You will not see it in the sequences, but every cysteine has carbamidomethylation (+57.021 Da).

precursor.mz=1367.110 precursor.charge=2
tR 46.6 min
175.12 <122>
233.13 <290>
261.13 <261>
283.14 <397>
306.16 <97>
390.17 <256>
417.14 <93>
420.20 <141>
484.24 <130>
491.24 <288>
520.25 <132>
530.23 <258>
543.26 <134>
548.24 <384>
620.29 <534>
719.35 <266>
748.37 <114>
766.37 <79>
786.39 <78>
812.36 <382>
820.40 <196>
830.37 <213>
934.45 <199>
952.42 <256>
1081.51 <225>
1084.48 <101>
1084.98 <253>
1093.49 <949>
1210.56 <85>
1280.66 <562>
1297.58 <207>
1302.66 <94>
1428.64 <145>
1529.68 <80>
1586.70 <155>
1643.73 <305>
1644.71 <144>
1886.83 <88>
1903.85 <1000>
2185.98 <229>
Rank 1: M(ox)IEGTPGQPYGGTMSEFNTVEANMR (prob. 99%)
Mods: oxidation on M1; Formula: C114H177N31O41S3; Cleavages seen: 19 of 24; Protein match: Glutamate--cysteine ligase catalytic subunit (GCLC, P48506); Protein positions: 101-125; Species: Homo sapiens; Stretches of unproven order: M1-I2, G4-T5, P6-Q8, P9-Y10
What each peak is: 175.12 [y1], 233.13 [a2], 261.13 [b2], 283.14 [int PGQ], 306.16 [y2], 390.17 [b3], 420.20 [y3], 484.24 [b5-CH4SO], 491.24 [y4], 520.25 [a5], 530.23 [b5-H2O], 543.26 [int PGQPY], 548.24 [b5], 620.29 [y5], 719.35 [y6], 766.37 [b8-CH4SO], 812.36 [b8-H2O], 820.40 [y7], 830.37 [b8], 934.45 [y8], 952.42 [y17++], 1081.51 [y9], 1084.48 [y20-H2O++], 1084.98 [y20-NH3++], 1093.49 [y20++], 1210.56 [y10], 1297.58 [y11], 1428.64 [y12], 1529.68 [y13], 1586.70 [y14], 1643.73 [y15], 1903.85 [y17], 2185.98 [y20]

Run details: The origin of the sample is Homo sapiens. Tandem mass spectra were obtained by HCD.